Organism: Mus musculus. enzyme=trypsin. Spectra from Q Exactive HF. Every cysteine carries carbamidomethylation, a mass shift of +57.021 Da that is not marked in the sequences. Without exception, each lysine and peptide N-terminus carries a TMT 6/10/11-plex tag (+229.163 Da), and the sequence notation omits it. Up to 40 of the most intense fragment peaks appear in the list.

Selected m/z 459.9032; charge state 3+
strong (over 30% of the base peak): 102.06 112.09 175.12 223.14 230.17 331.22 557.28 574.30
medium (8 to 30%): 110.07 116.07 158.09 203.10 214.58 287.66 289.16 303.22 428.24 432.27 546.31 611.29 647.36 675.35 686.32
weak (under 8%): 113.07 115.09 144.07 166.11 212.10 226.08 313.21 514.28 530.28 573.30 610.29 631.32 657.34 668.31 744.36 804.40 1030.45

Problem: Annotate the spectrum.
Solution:
175.12  y1
166.11  y2^2
223.14  y3^2
287.66  y4^2
331.22  b1
574.30  b3
675.35  b4
804.40  b5
158.09  y1-17
313.21  y2-18
428.24  y3-17
686.32  y5-17
557.28  b3-17
657.34  b4-18
1030.45  b7-17
303.22  a1
432.27  a2
546.31  a3
102.06  imm. E
112.09  imm. R-17
230.17  intact tag

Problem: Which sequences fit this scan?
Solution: TENTEENRR
ID confidence: 0.99